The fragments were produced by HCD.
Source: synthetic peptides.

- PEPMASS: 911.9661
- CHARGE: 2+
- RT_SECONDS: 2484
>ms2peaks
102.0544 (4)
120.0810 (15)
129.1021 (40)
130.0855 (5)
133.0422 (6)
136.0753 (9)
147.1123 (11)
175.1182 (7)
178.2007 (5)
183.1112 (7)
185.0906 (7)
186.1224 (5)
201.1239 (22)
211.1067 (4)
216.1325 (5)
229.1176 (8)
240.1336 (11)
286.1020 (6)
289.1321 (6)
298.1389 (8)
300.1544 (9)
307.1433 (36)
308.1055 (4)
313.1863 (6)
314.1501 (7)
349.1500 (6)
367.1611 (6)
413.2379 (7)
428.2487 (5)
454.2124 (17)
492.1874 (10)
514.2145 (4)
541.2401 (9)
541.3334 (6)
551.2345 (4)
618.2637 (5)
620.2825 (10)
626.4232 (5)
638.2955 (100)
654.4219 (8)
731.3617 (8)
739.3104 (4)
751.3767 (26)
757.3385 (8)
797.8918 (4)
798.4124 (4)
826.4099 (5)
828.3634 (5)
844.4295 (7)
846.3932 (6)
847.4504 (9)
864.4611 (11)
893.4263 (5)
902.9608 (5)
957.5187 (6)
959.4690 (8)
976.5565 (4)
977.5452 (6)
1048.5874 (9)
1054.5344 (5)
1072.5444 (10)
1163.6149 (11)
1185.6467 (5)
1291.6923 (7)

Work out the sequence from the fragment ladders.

Precursor at m/z 911.9661 and 2+, hence neutral mass 1821.918 Da.

y ladder, read from the C-terminal end, beginning with water plus a proton (19.018):
y1 147.1123: +128.0945 = K
y2 307.1433: +160.0310 = C(+57.02)
y3 454.2124: +147.0691 = F
y4 541.2401: +87.0277 = S
y5 638.2955: +97.0554 = P
y6 751.3767: +113.0812 = L/I
y7 864.4611: +113.0844 = L/I
y8 977.5452: +113.0841 = L/I
y9 1048.5874: +71.0422 = A
y10 1163.6149: +115.0275 = D
y11 1291.6923: +128.0774 = K
From the final y ion to the full peptide (MH+): 531.23 = unidentified residues

b series | from N-terminus | start H+ (1.007):
b2 229.1176: +228.1103 = possibly D + L/I, or E + V, or M + P
b? 846.3932: +617.2756 = unidentified residues
b? 959.4690: +113.0758 = L/I
b? 1072.5444: +113.0754 = L/I
b? 1185.6467: +113.1023 = L/I

From b 229.1176, y 1291.6923 and the neutral mass: 303.12 = possibly M(+15.99) + R

What the steps support is <gap 228.1103><gap 303.12>KDALLLPSFC[Carbamidomethyl]K; they leave the rest open. Each L may be isoleucine.

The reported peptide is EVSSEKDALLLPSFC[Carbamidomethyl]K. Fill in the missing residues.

Gap 228.1103 -> EV (228.111)
Gap 303.12 -> SSE (303.107)
Its calculated mass is 1821.918 Da, and the precursor gives 1821.918.

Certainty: secure, 99%
Fragment ions: y5 638.2955, y1-H2O 129.1021, y2 307.1433, y6 751.3767, a2 201.1239, y3 454.2124, imm F 120.0810, y1 147.1123, y7 864.4611, y10 1163.6149, PSFC[Carbamidomethyl] internal 492.1874, y5-H2O 620.2825, b10 1072.5444, y15++ 847.4504, y4 541.2401, y9 1048.5874, DAL internal 300.1544, b3-H2O 298.1389, b9 959.4690, b7-H2O 757.3385, b2 229.1176, y11 1291.6923, DALL internal 413.2379, PS internal 185.0906, y2-H2O 289.1321, imm C(cam) 133.0422, y8 977.5452, b8 846.3932, prec-H2O++ 902.9608, b11 1185.6467, KDAL internal 428.2487, y1-NH3 130.0855, b10-H2O 1054.5344, b8-H2O 828.3634, b5-H2O 514.2145, a1 102.0544, FC[Carbamidomethyl] internal 308.1055, b2-H2O 211.1067